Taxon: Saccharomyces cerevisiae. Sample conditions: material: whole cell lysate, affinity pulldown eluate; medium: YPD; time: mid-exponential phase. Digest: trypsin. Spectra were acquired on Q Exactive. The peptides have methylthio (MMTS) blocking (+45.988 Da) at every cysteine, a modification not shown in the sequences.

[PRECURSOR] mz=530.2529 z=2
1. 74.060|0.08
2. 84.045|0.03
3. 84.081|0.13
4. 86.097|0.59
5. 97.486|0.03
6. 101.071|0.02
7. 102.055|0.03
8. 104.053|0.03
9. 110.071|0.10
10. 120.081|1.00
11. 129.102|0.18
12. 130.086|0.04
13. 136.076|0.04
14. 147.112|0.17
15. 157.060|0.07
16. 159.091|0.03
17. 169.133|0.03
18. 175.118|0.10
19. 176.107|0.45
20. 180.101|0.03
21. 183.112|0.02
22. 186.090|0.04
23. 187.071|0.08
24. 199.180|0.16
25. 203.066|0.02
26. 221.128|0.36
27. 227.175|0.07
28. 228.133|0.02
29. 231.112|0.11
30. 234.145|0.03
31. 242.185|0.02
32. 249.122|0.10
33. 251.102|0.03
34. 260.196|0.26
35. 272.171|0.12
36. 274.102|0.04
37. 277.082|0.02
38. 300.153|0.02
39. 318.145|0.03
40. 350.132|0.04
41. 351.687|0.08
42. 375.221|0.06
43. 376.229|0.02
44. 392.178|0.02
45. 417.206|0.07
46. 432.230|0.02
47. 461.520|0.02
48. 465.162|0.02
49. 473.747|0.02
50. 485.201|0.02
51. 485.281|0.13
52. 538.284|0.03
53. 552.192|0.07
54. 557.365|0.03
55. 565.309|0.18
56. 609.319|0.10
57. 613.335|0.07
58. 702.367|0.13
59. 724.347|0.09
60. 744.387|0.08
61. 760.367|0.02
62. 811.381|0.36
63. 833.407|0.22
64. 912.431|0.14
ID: FTSDAYDLK, 0.99
Molecular formula: C48H70N10O17
Theoretical neutral mass: 1058.4920 Da
Explained intensity: 61%
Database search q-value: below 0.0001
From protein: V0 assembly protein 1 (VOA1, P53262)
Residues: 144-152
Species: Saccharomyces cerevisiae
Stretches of unproven order: none
Ion assignments:
- imm F, 120.081
- imm L/I, 86.097
- y7, 811.381
- a2, 221.128
- y2, 260.196
- y1-H2O, 129.102
- y1, 147.112
- y8, 912.431
- imm K-NH3, 84.081
- b2-H2O, 231.112
- b2, 249.122
- y5, 609.319
- y6, 724.347
- internal DA, 187.071
- imm T, 74.060
- y3, 375.221
- internal SDA, 274.102
- imm Y, 136.076
- internal DAY, 350.132
- y1-NH3, 130.086
- y4, 538.284
- b3-H2O, 318.145
- internal SD, 203.066
- internal DAYD, 465.162
- y2-H2O, 242.185
- internal YDL, 392.178